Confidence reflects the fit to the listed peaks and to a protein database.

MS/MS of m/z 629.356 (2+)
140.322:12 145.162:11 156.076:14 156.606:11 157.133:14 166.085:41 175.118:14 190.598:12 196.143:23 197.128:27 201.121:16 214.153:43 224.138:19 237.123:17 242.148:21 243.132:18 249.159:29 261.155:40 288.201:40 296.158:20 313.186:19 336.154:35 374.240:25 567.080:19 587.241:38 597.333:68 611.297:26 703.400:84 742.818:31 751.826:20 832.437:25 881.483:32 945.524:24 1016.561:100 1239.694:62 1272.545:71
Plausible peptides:
1. QLALETIDINK, 99%
Modifications: none; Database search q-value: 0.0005; Measured neutral mass: 1256.697 Da
Fragment annotation:
  1016.561 y9
  703.400 y6
  214.153 a2
  261.155 y2
  374.240 y3
  832.437 y7
  945.524 y8
  242.148 b2
  296.158 b3-NH3
  313.186 b3
  224.138 b2-H2O

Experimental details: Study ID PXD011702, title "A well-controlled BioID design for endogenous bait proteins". The sample originates from Homo sapiens. Sample details: strain: HCT116; material: cells; treatment: doxorubicin and biotin; dose: doxorubicin 1 µM; biotin 50 µM; time: 24 h; medium: McCoy's 5A with dialyzed FBS; extract: streptavidin enrichment of biotinylated proteins. The digest was prepared with trypsin. Spectra from Q Exactive. Fragment peaks have been charge-reduced to 1+ wherever their charge could be determined.